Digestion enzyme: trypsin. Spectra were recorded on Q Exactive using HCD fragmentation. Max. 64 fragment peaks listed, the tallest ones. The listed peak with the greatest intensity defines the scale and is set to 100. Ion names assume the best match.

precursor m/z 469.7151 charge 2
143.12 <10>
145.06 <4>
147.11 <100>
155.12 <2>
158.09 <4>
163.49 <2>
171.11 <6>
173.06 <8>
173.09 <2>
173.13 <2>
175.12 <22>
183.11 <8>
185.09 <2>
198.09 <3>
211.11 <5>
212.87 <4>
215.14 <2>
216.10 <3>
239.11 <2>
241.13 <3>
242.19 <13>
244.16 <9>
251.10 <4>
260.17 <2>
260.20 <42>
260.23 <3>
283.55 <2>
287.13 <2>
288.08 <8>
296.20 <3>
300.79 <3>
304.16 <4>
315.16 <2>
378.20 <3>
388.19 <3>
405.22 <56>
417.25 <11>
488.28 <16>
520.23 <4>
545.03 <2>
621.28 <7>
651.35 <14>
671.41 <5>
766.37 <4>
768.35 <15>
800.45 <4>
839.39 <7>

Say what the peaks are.
175.12  y1
651.35  y5
417.25  y3
173.06  b2
288.08  b3
145.06  a2
766.37  y6
158.09  y1-NH3
304.16  y2
287.13  y2-NH3

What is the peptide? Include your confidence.
GDDSFLER, high, 98%

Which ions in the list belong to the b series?
b2 and b3.